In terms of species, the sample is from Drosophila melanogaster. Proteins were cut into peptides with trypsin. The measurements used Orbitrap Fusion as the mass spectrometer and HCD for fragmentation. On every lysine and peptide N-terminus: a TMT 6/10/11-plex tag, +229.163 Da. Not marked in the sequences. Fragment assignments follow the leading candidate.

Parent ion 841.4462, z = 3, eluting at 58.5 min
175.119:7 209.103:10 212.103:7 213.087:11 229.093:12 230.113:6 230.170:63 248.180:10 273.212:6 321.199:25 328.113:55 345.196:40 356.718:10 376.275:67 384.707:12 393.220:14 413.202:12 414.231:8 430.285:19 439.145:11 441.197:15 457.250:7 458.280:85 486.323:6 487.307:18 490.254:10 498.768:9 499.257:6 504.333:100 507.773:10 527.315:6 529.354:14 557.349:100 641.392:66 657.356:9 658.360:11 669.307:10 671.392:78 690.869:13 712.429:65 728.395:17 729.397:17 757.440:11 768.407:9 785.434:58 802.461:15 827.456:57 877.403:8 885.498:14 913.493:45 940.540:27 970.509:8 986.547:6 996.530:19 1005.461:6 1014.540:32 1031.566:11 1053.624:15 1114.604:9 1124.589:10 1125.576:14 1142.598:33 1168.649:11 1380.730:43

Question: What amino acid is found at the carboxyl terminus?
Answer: K, that is, lysine.

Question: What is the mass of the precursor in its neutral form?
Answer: From (m/z − 1.00728) × 3 we get 2521.317 Da.

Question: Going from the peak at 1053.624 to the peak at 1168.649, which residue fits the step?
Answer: For a gap of 115.025, the match is aspartate (D), with residue mass 115.027.

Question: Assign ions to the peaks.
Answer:
376.275  y1 +K
504.333  y2 +Q
641.392  y3 +H
321.199  y3²⁺
712.429  y4 +A
356.718  y4²⁺
827.456  y5 +D
414.231  y5²⁺
940.540  y6 +L
1053.624  y7 +L
527.315  y7²⁺
1168.649  y8 +D
1380.730  y10 +PD
690.869  y10²⁺
345.196  b1 +D
458.280  b2 +L
557.349  b3 +V
671.392  b4 +N
785.434  b5 +N
913.493  b6 +Q
1014.540  b7 +T
1142.598  b8 +Q
486.323  y2-H2O
487.307  y2-NH3
768.407  b5-NH3
996.530  b7-H2O
1124.589  b8-H2O
1125.576  b8-NH3
430.285  a2
529.354  a3
757.440  a5
885.498  a6
986.547  a7
1114.604  a8
209.103  int AH
212.103  int QT-H2O
213.087  int PD
229.093  int NN
230.113  int QT
328.113  int PDD
441.197  int PDDL
669.307  int PDDLLD
230.170  whole tag

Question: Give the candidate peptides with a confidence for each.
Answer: DLVNNQTQPDDLLDAHQK
How sure: near certain